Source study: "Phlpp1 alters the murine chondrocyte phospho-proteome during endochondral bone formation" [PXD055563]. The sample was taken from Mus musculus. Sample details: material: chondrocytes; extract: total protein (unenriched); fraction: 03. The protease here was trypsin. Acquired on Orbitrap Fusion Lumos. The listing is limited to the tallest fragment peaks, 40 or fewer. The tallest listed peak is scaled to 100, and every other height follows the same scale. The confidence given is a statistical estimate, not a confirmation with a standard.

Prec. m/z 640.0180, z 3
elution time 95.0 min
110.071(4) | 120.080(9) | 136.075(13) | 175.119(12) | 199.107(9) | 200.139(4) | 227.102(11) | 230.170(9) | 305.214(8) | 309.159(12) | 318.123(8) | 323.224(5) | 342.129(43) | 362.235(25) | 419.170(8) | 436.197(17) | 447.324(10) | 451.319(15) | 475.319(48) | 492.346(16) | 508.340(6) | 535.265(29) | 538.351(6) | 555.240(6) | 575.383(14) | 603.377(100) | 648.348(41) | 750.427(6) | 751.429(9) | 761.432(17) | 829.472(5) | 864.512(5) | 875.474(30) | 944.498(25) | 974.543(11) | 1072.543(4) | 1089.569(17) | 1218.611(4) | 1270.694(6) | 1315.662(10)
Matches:
1. (tmtpro)-GLQPEDVNLLVTC(cam)R | 0.99
Chemical formula: C76[13C]7H141N21[15N]2O26S
Error: +0.4 ppm
Cleavages seen: 12 of 13
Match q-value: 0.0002
Organism: Mus musculus
Measured neutral mass: 1917.032 Da
Peak labels: [(175.119, "y1"), (436.197, "y3"), (535.265, "y4"), (648.348, "y5"), (761.432, "y6"), (875.474, "y7"), (974.543, "y8"), (1089.569, "y9"), (1218.611, "y10"), (1315.662, "y11"), (362.235, "b1"), (475.319, "b2"), (603.377, "b3"), (829.472, "b5"), (944.498, "b6"), (1270.694, "b9"), (318.123, "y2-NH3"), (419.170, "y3-NH3"), (1072.543, "y9-NH3"), (447.324, "a2"), (575.383, "a3"), (199.107, "int. PE-CO"), (227.102, "int. PE"), (342.129, "int. PED"), (555.240, "int. PEDVN"), (305.214, "intact tag")]